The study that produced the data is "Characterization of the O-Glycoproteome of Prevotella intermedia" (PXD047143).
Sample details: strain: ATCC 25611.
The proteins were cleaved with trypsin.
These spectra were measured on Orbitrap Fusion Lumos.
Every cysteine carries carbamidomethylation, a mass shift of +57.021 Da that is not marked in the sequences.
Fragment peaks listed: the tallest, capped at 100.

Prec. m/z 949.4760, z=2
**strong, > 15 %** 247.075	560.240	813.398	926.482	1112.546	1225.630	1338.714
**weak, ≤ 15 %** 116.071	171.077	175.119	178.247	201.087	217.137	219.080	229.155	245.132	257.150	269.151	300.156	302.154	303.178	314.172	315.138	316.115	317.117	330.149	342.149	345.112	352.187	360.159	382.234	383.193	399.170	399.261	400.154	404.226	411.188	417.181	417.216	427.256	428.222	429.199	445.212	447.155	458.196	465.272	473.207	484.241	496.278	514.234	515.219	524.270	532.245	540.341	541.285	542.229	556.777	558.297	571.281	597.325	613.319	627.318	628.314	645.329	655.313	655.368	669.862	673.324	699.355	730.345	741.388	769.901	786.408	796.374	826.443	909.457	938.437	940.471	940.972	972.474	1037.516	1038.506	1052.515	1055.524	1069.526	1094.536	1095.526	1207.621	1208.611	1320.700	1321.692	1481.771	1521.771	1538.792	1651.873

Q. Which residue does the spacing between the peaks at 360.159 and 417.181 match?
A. gap=57.022; residue=glycine (G); residue mass=57.021

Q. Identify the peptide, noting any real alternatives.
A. {"DMLGE(me)LLGELNASHTGAR": 0.90}

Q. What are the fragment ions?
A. y(1) (175.119), y(3) (303.178), y(4) (404.226), y(5) (541.285), y(6) (628.314), y(7) (699.355), y(8) (813.398), y(9) (926.482), y(10) (1055.524), y(11) (1112.546), y(11)++ (556.777), y(12) (1225.630), y(12)++ (613.319), y(13) (1338.714), y(13)++ (669.862), y(14) (1481.771), y(14)++ (741.388), y(15) (1538.792), y(15)++ (769.901), y(16) (1651.873), y(16)++ (826.443), b(2) (247.075), b(3) (360.159), b(4) (417.181), b(5) (560.240), b(6) (673.324), b(7) (786.408), b(9) (972.474), y(8)-NH3 (796.374), y(9)-NH3 (909.457), y(10)-H2O (1037.516), y(10)-NH3 (1038.506), y(11)-H2O (1094.536), y(11)-NH3 (1095.526), y(12)-H2O (1207.621), y(12)-NH3 (1208.611), y(13)-H2O (1320.700), y(13)-NH3 (1321.692), y(15)-NH3 (1521.771), b(3)-H2O (342.149), b(4)-H2O (399.170), b(5)-H2O (542.229), b(6)-H2O (655.313), a(2) (219.080), a(5) (532.245), a(6) (645.329), p-H2O++ (940.471), p-NH3++ (940.972), internal GE(me) (201.087), internal ML-CO (217.137), internal E(me)L-CO (229.155), internal ML (245.132), internal E(me)L (257.150), internal LGE (300.156), internal MLG (302.154), internal LGE(me) (314.172), internal LGE(me)L (427.256), internal MLGE(me) (445.212)

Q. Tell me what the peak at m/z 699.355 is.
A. m/z 699.355 is due to y(7), that is, the last 7 residues (ASHTGAR), charge 1+.

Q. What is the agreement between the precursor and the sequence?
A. Theoretical m/z = 949.4755, thus error = +0.6 ppm.

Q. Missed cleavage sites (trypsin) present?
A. There are none.